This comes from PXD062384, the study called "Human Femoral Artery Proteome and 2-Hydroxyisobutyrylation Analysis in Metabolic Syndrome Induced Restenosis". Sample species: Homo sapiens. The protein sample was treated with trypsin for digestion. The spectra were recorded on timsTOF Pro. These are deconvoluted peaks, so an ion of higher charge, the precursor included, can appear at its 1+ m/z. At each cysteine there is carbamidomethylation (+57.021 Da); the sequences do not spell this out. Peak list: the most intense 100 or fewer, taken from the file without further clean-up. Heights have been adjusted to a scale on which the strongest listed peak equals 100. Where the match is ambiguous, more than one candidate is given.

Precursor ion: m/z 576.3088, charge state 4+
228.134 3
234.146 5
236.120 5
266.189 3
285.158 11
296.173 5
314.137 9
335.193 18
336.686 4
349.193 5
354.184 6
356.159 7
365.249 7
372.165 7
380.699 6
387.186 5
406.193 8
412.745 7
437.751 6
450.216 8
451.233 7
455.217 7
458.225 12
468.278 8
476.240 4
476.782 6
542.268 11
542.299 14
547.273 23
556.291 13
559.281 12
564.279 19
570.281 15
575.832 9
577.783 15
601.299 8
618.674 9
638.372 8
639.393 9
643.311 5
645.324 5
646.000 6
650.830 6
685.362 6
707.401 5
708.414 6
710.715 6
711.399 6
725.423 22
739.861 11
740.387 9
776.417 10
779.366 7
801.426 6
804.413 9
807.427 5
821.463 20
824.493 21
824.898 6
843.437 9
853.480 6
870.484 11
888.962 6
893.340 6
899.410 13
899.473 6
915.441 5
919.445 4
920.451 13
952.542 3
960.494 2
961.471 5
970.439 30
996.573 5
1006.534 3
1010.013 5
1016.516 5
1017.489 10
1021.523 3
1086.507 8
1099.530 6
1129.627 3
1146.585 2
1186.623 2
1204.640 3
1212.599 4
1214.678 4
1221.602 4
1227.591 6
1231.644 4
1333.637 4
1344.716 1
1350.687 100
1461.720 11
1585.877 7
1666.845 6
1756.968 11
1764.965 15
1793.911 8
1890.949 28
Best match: VLAKNAAGVISKGSESTGPVTCR
ID confidence: 60%
Competing matches: LGIKPESVQPHRPTTNPNTSK via the M+1 peak, probability 5%
More than one sequence is compatible with the scan.
Neutral mass: 2301.206 Da
Peak identities under the best match: 266.19 is b3-H2O | 387.19 is y7-NH3++ | 412.75 is b9++ | 725.42 is b8 | 739.86 is y14++ | 824.49 is b9 | 1010.01 is y20++ | 1890.95 is y19